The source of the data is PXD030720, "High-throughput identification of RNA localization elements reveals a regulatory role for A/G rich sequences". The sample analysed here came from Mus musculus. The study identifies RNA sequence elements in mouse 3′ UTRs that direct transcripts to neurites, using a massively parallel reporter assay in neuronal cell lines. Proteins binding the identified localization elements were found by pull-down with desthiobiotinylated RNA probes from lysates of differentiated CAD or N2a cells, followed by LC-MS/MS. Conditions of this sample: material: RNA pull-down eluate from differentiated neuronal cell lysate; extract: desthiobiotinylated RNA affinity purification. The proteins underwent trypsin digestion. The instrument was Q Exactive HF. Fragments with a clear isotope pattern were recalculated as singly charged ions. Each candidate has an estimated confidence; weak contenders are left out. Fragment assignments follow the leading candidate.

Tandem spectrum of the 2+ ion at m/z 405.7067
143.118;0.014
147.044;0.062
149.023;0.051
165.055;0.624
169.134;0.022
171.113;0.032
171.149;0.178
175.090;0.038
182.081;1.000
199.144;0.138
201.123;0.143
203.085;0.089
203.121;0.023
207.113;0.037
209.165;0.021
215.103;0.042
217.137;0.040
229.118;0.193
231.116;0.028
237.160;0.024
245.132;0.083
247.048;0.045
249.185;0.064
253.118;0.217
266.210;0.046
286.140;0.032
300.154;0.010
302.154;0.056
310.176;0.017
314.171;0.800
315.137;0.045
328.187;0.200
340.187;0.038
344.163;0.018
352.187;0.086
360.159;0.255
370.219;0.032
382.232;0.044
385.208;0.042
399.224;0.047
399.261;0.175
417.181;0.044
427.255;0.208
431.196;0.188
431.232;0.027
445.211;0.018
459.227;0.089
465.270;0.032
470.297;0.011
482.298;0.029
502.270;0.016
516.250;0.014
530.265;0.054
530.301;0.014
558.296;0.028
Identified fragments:
* 182.081 = y1
* 314.171 = b3
* 360.159 = int(DLM)
* 253.118 = y2
* 427.255 = b4
* 328.187 = int(VDL)
* 229.118 = int(DL)
* 431.196 = int(DLMA)
* 171.149 = a2
* 399.261 = a4
* 201.123 = int(DL-CO)
* 199.144 = b2
* 203.085 = int(MA)
* 459.227 = int(VDLM)
* 245.132 = int(LM)
* 215.103 = int(VD)
* 217.137 = int(LM-CO)
* 175.090 = int(MA-CO)
* 558.296 = b5
* 530.301 = a5
Matches:
  VVDLMAY (confidence 0.95)
Formula: C37H59N7O11S | Calculated mass: 809.3993 Da | Precursor error: -0.6 ppm | Intensity explained: 70% | Bond coverage: 5 of 6 | Neutral mass: 809.399 Da | Cleavage: one end was not made by the enzyme